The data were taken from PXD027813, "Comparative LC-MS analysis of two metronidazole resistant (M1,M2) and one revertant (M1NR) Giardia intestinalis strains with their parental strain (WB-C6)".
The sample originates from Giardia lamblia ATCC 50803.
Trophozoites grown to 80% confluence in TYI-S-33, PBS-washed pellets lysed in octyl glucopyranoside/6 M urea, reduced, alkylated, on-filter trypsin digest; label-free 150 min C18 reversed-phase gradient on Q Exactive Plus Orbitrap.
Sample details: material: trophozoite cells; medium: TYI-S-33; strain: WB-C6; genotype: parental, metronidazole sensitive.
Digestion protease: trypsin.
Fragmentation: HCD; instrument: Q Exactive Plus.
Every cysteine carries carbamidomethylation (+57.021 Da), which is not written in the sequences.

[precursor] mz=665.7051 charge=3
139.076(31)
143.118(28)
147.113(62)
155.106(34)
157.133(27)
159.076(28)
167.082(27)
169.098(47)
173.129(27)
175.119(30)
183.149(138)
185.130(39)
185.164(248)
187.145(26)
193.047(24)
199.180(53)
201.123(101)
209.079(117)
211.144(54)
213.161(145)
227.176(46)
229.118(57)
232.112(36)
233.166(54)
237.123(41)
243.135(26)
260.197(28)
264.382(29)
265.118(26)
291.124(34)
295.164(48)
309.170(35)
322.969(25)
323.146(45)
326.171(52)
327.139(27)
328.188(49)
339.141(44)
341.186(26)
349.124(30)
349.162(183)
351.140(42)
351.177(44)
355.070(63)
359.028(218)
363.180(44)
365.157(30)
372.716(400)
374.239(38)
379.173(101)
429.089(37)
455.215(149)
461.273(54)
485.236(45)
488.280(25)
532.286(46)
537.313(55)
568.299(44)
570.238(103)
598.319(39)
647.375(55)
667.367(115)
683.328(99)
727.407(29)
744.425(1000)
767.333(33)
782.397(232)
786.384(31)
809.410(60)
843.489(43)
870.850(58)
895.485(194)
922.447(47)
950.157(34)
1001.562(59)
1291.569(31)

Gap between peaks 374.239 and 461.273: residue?
Observed difference: 87.034. Matching residue: serine (S). Residue mass: 87.032.

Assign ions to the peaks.
147.113 -> y1; 260.197 -> y2; 374.239 -> y3; 461.273 -> y4; 647.375 -> y6; 744.425 -> y7; 372.716 -> y7 2+; 843.489 -> y8; 1001.562 -> y10; 213.161 -> b2; 328.188 -> b3; 667.367 -> b6; 782.397 -> b7; 895.485 -> b8; 727.407 -> y7-NH3; 185.164 -> a2; 159.076 -> SA internal; 183.149 -> PI-CO internal; 201.123 -> ID-CO internal; 211.144 -> PI internal; 229.118 -> ID internal; 243.135 -> IE internal; 326.171 -> IDP internal; 455.215 -> DPIE internal; 485.236 -> PSVSN internal; 568.299 -> PIEDI internal; 598.319 -> PSVSNI internal

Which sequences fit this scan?
VIDPIEDIVSAVPSVSNIK
Est. probability: 99%

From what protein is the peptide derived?
Ankyrin repeat protein 1 (GL50803_004767, A0A644F929, Giardia intestinalis), residues 199 to 217.

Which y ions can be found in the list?
y1, y2, y3, y4, y6, y7, y8 and y10.

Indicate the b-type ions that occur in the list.
b2, b3, b6, b7 and b8.

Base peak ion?
The ion y7 gives the peak at m/z 744.425; it corresponds to the last 7 residues (PSVSNIK), charge 1+.